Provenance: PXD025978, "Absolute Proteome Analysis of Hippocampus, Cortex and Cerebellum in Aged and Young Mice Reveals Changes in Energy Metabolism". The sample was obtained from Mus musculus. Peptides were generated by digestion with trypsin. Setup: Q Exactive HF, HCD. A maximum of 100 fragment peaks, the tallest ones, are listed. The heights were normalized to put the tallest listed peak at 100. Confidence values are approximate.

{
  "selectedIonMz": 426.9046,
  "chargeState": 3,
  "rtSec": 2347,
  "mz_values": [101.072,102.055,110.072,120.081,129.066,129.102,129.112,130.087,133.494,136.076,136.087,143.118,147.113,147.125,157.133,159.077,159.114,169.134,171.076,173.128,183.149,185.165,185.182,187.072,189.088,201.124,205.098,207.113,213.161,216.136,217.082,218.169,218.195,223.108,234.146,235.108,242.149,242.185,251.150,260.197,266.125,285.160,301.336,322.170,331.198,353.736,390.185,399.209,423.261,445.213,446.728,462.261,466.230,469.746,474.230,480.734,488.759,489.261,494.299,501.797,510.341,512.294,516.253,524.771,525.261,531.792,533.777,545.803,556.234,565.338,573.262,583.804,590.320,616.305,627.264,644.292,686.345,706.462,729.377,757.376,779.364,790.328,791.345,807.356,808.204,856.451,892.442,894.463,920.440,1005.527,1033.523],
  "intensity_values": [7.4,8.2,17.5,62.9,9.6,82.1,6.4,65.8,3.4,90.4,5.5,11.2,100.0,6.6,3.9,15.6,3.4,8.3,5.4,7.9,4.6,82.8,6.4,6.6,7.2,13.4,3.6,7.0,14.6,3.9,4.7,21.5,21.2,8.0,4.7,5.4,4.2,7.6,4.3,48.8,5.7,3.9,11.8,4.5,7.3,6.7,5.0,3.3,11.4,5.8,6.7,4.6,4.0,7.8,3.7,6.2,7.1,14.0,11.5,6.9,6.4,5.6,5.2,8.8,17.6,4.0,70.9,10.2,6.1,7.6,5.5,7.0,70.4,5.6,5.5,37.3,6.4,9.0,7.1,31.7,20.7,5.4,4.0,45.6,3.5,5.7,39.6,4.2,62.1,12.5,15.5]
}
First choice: VLQRNCAAYLK
Confidence: 0.50
Close rivals: VIQRNCAAYLK [0.50]
Mass alone cannot separate the I and L versions.
Observed mass: 1277.692 Da
Ion assignments, assuming the first:
- Imm-Q, 101.072
- y1-H2O+, 129.102
- Imm-R, 129.112
- y1-NH3+, 130.087
- Imm-Y, 136.076
- y1+, 147.113
- a2+, 185.165
- internal AY-CO, 207.113
- b2+, 213.161
- internal AY, 235.108
- internal LQ, 242.149
- y2-H2O+, 242.185
- y2+, 260.197
- internal QRN, 399.209
- y3+, 423.261
- y8++, 469.746
- y4+, 494.299
- internal LQRN, 512.294
- y9-NH3++, 525.261
- y9++, 533.777
- y5+, 565.338
- y10++, 590.320
- b8+, 856.451